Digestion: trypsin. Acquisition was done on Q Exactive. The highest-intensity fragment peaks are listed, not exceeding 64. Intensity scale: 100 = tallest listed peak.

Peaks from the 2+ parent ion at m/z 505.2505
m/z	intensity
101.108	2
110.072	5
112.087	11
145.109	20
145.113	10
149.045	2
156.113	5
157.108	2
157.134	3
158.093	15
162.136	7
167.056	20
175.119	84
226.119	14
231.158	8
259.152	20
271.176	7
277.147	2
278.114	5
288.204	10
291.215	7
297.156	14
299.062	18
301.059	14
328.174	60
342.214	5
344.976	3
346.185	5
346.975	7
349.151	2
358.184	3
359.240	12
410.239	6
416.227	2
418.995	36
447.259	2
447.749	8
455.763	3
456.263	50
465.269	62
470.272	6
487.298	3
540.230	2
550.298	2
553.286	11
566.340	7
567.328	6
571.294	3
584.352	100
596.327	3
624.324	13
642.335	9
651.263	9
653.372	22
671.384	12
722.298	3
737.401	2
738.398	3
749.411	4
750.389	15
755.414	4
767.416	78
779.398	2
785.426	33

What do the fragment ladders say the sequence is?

Precursor (2+) at m/z 505.2505: neutral mass 1008.486 Da.

Stepping through the y ions from the C-terminus, beginning from water plus a proton (19.018):
y1 175.119: +156.101 = R
y2 288.204: +113.085 = L/I
y3 359.240: +71.036 = A
y4 487.298: +128.058 = Q
y5 584.352: +97.054 = P
Final y -> MH+: 425.14 = a gap, left open

From the N-terminus, the b series, with one proton (1.007) as its origin:
b1 259.152: +258.145 = N with the terminal +144.10
b? 651.263: +392.111 = a gap, left open
b? 722.298: +71.035 = A
From the last b ion to the whole peptide (MH+, less water): 269.19 = a gap that could be L/I + R

From b 259.152, y 584.352 and the neutral mass: 167.00 = S(+79.97)

Result: [iTRAQ4plex]-NS[Phospho]PQALR, 1008.488 Da (calculated). The steps do not tell L from I, so the letters chosen there are not shown by the ladders.

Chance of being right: 99%
Annotated peaks:
175.119	y1
288.204	y2
359.240	y3
487.298	y4
584.352	y5
259.152	b1
651.263	b4
722.298	b5
157.108	y1-H2O
158.093	y1-NH3
271.176	y2-NH3
342.214	y3-NH3
470.272	y4-NH3
567.328	y5-NH3
653.372	y6-H3PO4
328.174	b2-H3PO4
553.286	b4-H3PO4
624.324	b5-H3PO4
737.401	b6-H3PO4
231.158	a1
456.263	parent-H3PO4++
226.119	internal PQ
297.156	internal PQA
410.239	internal PQAL
112.087	imm(R-NH3)
145.109	intact tag